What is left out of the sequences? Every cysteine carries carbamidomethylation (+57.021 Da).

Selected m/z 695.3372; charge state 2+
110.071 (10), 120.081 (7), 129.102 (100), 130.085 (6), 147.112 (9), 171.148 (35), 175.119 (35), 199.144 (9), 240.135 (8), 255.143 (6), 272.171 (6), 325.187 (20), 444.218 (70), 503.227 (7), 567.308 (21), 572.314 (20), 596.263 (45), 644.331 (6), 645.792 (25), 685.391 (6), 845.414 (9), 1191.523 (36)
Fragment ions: 175.119 [y(1)], 444.218 [y(4)], 572.314 [y(5)], 685.391 [y(6)], 845.414 [y(7)], 503.227 [y(8)(2+)], 1191.523 [y(10)], 596.263 [y(10)(2+)], 645.792 [y(11)(2+)], 199.144 [b(2)], 171.148 [a(2)]
Shortlist:
1) VVGECCLKPGDR [very strong, 99%]
Modifications: only the fixed ones; Bond coverage: 8 of 11; Neutral mass: 1388.660 Da; Order not shown by the fragments: G3-E4, P9-D11

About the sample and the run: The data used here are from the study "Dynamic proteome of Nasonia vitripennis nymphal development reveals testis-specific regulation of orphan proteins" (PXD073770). Sample organism: Nasonia vitripennis. Proteins were digested with trypsin. Acquisition was done on Q Exactive HF.